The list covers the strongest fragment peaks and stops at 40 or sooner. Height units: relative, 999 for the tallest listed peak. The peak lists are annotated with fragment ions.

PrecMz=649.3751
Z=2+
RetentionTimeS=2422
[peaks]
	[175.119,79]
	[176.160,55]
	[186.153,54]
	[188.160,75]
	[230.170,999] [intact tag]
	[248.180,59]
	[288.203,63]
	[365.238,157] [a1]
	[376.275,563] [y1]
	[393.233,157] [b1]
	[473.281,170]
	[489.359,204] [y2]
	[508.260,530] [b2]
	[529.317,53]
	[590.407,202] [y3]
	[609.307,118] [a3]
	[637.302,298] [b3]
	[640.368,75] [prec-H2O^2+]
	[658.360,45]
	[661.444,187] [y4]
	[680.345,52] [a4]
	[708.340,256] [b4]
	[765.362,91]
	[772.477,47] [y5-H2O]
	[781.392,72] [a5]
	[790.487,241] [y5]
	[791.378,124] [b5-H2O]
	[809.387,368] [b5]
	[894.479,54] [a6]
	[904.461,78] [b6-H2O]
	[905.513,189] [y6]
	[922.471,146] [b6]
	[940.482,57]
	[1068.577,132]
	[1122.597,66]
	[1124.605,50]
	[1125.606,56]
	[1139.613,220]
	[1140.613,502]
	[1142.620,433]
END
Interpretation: [+229.1629]-YDEATIK[+229.1629]
How sure: 99%
Monoisotopic mass: 1296.7331 Da; Explained intensity: 69%; Bonds covered: 6 of 6; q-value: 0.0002; Protein's organism: Drosophila melanogaster; Neutral mass: 1296.736 Da; Order not fixed by the main ion series: none

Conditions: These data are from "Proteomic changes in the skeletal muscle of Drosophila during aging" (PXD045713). The sample comes from Drosophila melanogaster. Sample conditions: run type: fraction series; strain: w1118; material: thorax (skeletal muscle), male; mixed conditions: age 1 week and 8 weeks; fraction: 9. Digested with trypsin. The instrument in this experiment was Orbitrap Fusion; ions were fragmented by HCD.